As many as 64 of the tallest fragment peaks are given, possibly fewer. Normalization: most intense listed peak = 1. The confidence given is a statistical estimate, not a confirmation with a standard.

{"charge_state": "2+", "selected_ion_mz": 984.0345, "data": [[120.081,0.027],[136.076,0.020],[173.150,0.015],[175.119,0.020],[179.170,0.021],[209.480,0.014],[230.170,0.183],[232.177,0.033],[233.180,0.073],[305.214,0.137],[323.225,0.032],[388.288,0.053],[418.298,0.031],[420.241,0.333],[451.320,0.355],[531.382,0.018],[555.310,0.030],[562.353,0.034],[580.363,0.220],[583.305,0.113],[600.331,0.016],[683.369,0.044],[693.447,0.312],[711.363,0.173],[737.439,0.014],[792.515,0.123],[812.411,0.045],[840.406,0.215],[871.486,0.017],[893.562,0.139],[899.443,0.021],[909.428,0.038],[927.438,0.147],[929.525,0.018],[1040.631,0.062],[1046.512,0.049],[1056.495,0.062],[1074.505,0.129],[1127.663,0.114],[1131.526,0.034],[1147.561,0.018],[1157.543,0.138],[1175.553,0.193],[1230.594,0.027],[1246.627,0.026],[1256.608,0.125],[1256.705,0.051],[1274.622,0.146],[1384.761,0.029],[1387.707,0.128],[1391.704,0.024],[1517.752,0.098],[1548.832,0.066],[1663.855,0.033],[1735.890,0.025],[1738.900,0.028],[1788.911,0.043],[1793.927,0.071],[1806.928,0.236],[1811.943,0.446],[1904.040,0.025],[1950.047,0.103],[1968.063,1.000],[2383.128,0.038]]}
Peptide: [TMTpro]-DYQESFTVLEK[TMTpro]
Conf.: 99%
Formula: C77[13C]14H141N15[15N]4O28 | Calculated monoisotopic mass: 1966.0545 Da | Mass error: -0.0 ppm | Bonds covered: 10 of 10 | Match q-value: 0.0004 | Protein match: Delta(3,5)-Delta(2,4)-dienoyl-CoA isomerase, mitochondrial (ECH1, A0A9F5J3F1) | Residues: 114-124 | Taxon: Python bivittatus | Order taken from the database: none
Peak labels:
* 451.320 = y1
* 580.363 = y2
* 693.447 = y3
* 792.515 = y4
* 893.562 = y5
* 1040.631 = y6
* 1127.663 = y7
* 1256.705 = y8
* 1384.761 = y9
* 420.241 = b1
* 583.305 = b2
* 711.363 = b3
* 840.406 = b4
* 927.438 = b5
* 1074.505 = b6
* 1175.553 = b7
* 1274.622 = b8
* 1387.707 = b9
* 562.353 = y2-H2O
* 909.428 = b5-H2O
* 1056.495 = b6-H2O
* 1157.543 = b7-H2O
* 1256.608 = b8-H2O
* 555.310 = a2
* 683.369 = a3
* 812.411 = a4
* 899.443 = a5
* 1046.512 = a6
* 1147.561 = a7
* 1246.627 = a8
* 120.081 = imm F
* 136.076 = imm Y
* 305.214 = tag ion

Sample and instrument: Biological source: Python bivittatus. The digesting enzyme was trypsin. The mass spectrometer used for acquisition was Q Exactive HF-X. Processing: isotope clusters collapsed and converted to charge 1; other peaks left as measured.